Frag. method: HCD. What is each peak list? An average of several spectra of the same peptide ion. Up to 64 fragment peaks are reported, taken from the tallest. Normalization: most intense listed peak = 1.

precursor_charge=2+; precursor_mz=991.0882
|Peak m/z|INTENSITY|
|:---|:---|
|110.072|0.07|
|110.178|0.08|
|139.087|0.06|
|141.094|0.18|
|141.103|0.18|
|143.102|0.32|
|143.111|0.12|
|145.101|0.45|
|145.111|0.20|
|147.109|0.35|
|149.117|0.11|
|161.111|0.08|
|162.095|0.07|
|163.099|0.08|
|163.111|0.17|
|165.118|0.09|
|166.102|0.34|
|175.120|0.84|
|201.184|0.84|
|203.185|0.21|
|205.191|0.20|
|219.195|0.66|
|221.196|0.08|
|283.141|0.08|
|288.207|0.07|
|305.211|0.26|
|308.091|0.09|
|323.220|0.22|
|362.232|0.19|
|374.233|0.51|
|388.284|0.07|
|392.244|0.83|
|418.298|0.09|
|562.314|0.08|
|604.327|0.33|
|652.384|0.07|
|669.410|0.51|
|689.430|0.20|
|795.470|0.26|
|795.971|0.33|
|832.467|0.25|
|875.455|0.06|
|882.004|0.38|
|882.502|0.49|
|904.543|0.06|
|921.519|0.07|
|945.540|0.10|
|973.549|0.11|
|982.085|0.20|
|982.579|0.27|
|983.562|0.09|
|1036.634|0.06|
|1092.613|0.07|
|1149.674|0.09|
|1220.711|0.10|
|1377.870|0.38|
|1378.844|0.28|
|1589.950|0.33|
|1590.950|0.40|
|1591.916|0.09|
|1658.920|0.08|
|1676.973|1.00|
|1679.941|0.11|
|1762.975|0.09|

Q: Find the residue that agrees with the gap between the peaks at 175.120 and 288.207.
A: The two peaks differ by 113.087; this matches leucine or isoleucine (L/I), residue mass 113.084.

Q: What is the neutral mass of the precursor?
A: Mass (neutral) 1980.162 Da, computed as (m/z − 1.00728) × 2.

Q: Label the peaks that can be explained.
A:
* 175.12 = y1
* 283.14 = int. PGQ
* 288.21 = y2
* 305.21 = cleaved tag
* 392.24 = b1
* 604.33 = b3
* 652.38 = y6-NH3
* 669.41 = y6
* 689.43 = y9^2+
* 795.47 = y11^2+
* 795.97 = y11^2+ iso1
* 832.47 = y7
* 945.54 = y8
* 982.09 = precursor-H2O^2+
* 982.58 = precursor-NH3^2+
* 1036.63 = b4
* 1377.87 = y9
* 1589.95 = y11
* 1590.95 = y11 iso1
* 1676.97 = b10-NH3

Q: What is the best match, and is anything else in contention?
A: (+304.21)-SPDK(+304.21)IYPGQVLR - very high, 99%

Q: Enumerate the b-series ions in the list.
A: b1, b3 and b4.